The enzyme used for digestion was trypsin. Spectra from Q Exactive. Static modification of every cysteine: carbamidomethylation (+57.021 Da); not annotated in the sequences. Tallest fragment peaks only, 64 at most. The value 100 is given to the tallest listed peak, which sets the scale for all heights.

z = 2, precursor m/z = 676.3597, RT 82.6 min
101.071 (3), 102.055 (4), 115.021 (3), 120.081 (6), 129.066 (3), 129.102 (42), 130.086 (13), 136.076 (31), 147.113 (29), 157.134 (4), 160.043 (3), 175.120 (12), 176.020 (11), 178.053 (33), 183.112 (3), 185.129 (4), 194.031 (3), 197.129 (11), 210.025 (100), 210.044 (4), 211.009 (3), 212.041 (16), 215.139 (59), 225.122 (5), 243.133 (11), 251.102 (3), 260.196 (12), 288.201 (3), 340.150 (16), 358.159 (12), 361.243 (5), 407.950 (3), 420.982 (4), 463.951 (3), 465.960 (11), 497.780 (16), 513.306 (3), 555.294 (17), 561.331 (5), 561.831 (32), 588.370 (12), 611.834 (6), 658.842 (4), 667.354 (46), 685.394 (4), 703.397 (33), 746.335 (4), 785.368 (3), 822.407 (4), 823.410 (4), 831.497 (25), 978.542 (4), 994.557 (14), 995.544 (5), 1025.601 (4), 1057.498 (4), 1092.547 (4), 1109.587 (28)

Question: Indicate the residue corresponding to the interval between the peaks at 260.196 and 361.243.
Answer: The spacing of 101.047 matches threonine (T), whose residue mass is 101.048.

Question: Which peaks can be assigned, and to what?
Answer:
ion	m/z
a1	102.055
y1-H2O	129.102
y1-NH3	130.086
imm(Y)	136.076
y1	147.113
a2	215.139
b2-H2O	225.122
b2	243.133
y2	260.196
b3-H2O	340.150
b3	358.159
y3	361.243
y8++	497.780
y9++	555.294
y5	588.370
y10++	611.834
parent-H2O++	667.354
y6	703.397
b6-H2O	746.335
y7	831.497
y8	994.557
y9-NH3	1092.547
y9	1109.587

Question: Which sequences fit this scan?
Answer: EIDYKDLNTLK 0.99

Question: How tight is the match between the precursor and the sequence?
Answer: That is an error of +1.3 ppm, since the calculated m/z is 676.3588.

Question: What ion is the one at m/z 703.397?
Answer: The peak at m/z 703.397 is the ion y6, which here means the last 6 residues (DLNTLK), charge 1+.

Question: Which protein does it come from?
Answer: Small ribosomal subunit protein bS18 (rpsR, Q9HUN0), residues 20 to 30.